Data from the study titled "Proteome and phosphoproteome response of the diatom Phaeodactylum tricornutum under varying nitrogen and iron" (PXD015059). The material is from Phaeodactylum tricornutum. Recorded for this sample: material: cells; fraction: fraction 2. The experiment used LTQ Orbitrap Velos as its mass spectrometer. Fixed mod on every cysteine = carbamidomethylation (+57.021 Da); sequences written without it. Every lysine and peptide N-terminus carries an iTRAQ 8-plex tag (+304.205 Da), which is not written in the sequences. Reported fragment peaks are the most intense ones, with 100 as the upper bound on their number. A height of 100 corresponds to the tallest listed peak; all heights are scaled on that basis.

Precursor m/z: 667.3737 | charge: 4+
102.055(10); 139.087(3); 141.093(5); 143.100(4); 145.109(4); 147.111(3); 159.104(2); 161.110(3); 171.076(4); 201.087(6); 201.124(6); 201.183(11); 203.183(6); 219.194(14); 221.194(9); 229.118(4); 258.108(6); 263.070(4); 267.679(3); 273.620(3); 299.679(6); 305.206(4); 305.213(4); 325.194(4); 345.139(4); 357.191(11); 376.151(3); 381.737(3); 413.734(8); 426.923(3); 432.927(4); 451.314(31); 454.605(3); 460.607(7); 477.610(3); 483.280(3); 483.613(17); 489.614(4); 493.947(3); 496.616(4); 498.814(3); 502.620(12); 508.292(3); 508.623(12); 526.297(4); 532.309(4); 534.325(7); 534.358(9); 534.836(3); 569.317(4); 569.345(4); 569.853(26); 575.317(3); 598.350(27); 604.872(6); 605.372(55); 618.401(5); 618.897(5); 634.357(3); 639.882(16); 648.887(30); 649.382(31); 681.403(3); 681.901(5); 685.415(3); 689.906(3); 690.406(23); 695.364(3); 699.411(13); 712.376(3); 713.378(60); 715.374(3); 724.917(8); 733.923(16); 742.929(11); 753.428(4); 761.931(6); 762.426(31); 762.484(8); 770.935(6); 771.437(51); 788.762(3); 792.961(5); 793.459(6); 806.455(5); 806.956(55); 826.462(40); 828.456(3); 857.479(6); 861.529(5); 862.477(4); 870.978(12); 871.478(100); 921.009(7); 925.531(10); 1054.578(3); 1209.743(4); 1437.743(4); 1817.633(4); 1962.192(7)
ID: KASTAAASTSGAEVLDM(+15.99)K
P(correct): 0.99
Mods: oxidation on M17 | Molecular formula: C92[13C]21H196N29[15N]3O38S | Calculated monoisotopic mass: 2665.4725 Da | Backbone bonds with an ion: 13 of 17 | Neutral mass: 2665.466 Da | Residues the ladder does not order: K1-T4
Assigned peaks: 451.314 y1, 598.350 y2, 299.679 y2++, 713.378 y3, 357.191 y3++, 826.462 y4, 413.734 y4++, 925.531 y5, 1054.578 y6, 498.814 b4++, 569.853 b6++, 1209.743 b7, 605.372 b7++, 648.887 b8++, 699.411 b9++, 742.929 b10++, 771.437 b11++, 806.956 b12++, 871.478 b13++, 921.009 b14++, 534.358 y2-CH4SO, 267.679 y2-CH4SO++, 649.382 y3-CH4SO, 695.364 y3-H2O, 325.194 y3-CH4SO++, 381.737 y4-CH4SO++, 861.529 y5-CH4SO, 639.882 b8-H2O++, 690.406 b9-H2O++, 733.923 b10-H2O++, 762.426 b11-H2O++, 862.477 b13-H2O++, 201.087 internal AE, 201.124 internal EV-CO, 229.118 internal EV, 258.108 internal GAE, 263.070 internal DM(+15.99), 345.139 internal SGAE, 376.151 internal LDM(+15.99), 102.055 imm E, 305.213 tag ion